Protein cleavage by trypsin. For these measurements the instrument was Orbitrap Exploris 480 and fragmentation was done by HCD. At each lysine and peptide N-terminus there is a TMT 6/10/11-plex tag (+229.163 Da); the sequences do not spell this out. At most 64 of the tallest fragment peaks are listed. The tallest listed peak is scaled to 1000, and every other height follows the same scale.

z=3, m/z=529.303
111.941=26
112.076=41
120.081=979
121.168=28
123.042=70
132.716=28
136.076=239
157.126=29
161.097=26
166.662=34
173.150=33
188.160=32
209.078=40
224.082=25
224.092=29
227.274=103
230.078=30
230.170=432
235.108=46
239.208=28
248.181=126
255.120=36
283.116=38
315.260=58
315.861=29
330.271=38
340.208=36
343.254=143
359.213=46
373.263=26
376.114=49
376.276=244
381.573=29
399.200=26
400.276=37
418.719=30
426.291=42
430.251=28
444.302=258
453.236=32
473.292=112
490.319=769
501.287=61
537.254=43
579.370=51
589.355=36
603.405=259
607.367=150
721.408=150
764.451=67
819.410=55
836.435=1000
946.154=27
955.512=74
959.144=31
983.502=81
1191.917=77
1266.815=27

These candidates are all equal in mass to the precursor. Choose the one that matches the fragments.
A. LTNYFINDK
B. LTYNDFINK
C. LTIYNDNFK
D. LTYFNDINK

Answer: B
The b and y ions that match come to 4 for A, 9 for B, 3 for C and 7 for D.

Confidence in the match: near certain
Explained peaks:
* 120.081 = immonium F
* 136.076 = immonium Y
* 230.078 = int(ND)
* 230.170 = tag ion
* 315.260 = a1
* 343.254 = b1
* 376.276 = y1
* 426.291 = b2-H2O
* 444.302 = b2
* 473.292 = y2-NH3
* 490.319 = y2
* 579.370 = a3
* 589.355 = b3-H2O
* 603.405 = y3
* 607.367 = b3
* 721.408 = b4
* 819.410 = b5-NH3
* 836.435 = b5
* 955.512 = a6
* 983.502 = b6